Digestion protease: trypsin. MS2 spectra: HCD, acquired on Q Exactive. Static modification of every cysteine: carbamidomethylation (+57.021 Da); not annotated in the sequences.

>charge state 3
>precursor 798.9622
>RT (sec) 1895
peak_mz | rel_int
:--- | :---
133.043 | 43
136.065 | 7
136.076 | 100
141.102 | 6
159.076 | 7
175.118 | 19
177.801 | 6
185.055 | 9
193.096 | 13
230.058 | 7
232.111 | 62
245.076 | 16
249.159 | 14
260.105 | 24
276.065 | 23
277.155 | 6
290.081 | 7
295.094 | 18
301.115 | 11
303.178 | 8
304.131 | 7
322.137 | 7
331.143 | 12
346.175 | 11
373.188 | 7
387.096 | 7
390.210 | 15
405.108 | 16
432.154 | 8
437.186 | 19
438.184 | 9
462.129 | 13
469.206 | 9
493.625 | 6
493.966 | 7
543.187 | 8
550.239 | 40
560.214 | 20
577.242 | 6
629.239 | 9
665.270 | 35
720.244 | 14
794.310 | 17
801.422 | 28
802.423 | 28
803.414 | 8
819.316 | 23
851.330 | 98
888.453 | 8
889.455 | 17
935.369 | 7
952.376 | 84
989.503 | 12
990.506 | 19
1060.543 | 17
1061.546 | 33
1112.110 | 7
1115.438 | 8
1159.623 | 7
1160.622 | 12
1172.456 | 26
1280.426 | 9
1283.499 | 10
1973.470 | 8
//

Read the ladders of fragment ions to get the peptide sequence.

Since the precursor at m/z 798.9622 has charge 3+, its neutral mass is 2393.865 Da.

Stepping through the y ions from the C-terminus, beginning from water plus a proton (19.018):
y1 175.118: +156.100 = R
y2 303.178: +128.060 = Q
y3 390.210: +87.032 = S
y4 550.239: +160.029 = C(+57.02)
y5 665.270: +115.031 = D
y6 794.310: +129.040 = E
y7 851.330: +57.020 = G
y8 952.376: +101.046 = T
y9 1115.438: +163.062 = Y
y10 1172.456: +57.018 = G
The whole peptide (MH+) lies 1222.42 above the last y ion, matching an unassigned stretch

b series (read from the N-terminus; start 1.007, a proton):
b2 260.105: +259.098 = a gap that fits C(+57.02) + V, or M + Q (order open)
b4 432.154: +172.049 = a gap that fits D + G (order open)
b5 560.214: +128.060 = Q
b6 720.244: +160.030 = C(+57.02)
b7 819.316: +99.072 = V
b? 1280.426: +461.110 = an unassigned stretch

From b 819.316, y 1172.456 and the neutral mass: 404.11 = an unassigned stretch

Sequence with mass gaps: {259.098}{172.049}QCV{404.11}GYTGEDCSQR.

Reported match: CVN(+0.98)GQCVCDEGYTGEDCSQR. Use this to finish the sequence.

259.098 Da is C(+57.02)V, whose residues add up to 259.099.
172.049 Da is N(+0.98)G, whose residues add up to 172.048.
404.11 Da is C(+57.02)DE, whose residues add up to 404.100.
Total: 2393.862 Da calculated, 2393.865 Da from the precursor.

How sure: 98%
Fragment matches: 175.118 y1, 303.178 y2, 390.210 y3, 550.239 y4, 665.270 y5, 794.310 y6, 851.330 y7, 952.376 y8, 1115.438 y9, 1172.456 y10, 260.105 b2, 432.154 b4, 560.214 b5, 720.244 b6, 819.316 b7, 1280.426 b11, 373.188 y3-NH3, 1283.499 y11-H2O, 543.187 b5-NH3, 133.043 a1, 232.111 a2, 159.076 int. TG, 245.076 int. DE, 276.065 int. CD, 301.115 int. N(+0.98)GQ, 304.131 int. GYT-H2O, 322.137 int. GYT, 387.096 int. CDE-H2O, 405.108 int. CDE, 462.129 int. CDEG, 136.076 immonium Y